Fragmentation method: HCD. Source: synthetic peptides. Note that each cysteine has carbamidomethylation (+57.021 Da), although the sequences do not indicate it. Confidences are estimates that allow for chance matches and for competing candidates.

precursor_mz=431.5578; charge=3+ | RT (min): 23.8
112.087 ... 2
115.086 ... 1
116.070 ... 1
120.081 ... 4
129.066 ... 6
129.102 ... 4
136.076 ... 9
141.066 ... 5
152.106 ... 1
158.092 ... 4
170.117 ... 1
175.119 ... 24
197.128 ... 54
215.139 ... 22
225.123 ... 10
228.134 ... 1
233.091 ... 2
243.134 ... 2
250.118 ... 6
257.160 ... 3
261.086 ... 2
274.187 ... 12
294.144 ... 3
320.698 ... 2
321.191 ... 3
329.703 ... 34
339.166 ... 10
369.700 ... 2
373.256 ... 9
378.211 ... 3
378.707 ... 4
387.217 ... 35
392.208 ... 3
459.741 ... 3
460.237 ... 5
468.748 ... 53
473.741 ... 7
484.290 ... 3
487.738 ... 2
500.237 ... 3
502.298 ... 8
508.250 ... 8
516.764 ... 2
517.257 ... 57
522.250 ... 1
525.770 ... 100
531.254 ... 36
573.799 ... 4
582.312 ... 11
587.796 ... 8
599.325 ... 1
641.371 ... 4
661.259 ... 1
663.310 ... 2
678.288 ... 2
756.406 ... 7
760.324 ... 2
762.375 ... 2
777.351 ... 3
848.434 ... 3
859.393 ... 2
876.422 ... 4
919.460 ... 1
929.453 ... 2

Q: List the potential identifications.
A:
1. ELNYDREVVR [0.99]

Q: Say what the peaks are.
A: imm. R-NH3 (112.087), imm. Y (136.076), y1-NH3 (158.092), y1 (175.119), a2 (215.139), b2-H2O (225.123), internal LN (228.134), b2 (243.134), y2-NH3 (257.160), y2 (274.187), y5-H2O++ (320.698), y5-NH3++ (321.191), y5++ (329.703), b3-H2O (339.166), y3 (373.256), y6-H2O++ (378.211), y6-NH3++ (378.707), y6++ (387.217), y7-H2O++ (459.741), y7-NH3++ (460.237), y7++ (468.748), y4-H2O (484.290), y4 (502.298), y8-H2O++ (516.764), y8-NH3++ (517.257), y8++ (525.770), y9-NH3++ (573.799), y9++ (582.312), y5-NH3 (641.371), y6-NH3 (756.406), y7-NH3 (919.460)

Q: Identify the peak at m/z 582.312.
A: m/z 582.312 is labelled y9++, which refers to the last 9 residues (LNYDREVVR), charge 2+.